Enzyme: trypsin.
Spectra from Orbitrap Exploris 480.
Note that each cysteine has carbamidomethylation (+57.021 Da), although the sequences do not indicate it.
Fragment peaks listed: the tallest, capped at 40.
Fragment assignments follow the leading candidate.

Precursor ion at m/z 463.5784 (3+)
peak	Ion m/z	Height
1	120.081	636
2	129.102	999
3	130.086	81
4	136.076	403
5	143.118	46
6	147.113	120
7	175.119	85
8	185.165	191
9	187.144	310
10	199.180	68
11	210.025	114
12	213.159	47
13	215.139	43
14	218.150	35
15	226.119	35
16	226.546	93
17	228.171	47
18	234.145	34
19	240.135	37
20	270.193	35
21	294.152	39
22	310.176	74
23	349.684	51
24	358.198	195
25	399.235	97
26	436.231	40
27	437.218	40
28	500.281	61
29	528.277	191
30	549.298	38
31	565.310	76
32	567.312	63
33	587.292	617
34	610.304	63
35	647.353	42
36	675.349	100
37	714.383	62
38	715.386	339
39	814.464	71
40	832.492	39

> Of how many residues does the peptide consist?
It has 10 residues.

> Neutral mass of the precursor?
Computed: 1387.713 Da. Method: (m/z − 1.00728) × 3.

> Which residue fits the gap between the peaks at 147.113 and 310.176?
With a residue mass of 163.063, tyrosine (Y) matches the gap of 163.063.

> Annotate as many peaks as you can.
- 147.113: y1 +K
- 310.176: y2 +Y
- 567.312: y4 +EK
- 714.383: y5 +F
- 270.193: b2 +RI
- 399.235: b3 +E
- 528.277: b4 +E
- 675.349: b5 +F
- 129.102: y1-H2O
- 130.086: y1-NH3
- 549.298: y4-H2O
- 500.281: a4
- 647.353: a5
- 120.081: imm(F)
- 136.076: imm(Y)

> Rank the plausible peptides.
  RIEEFFEKYK: secure, 99%

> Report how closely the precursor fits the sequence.
The deviation from the calculated m/z of 463.5785 is -0.2 ppm.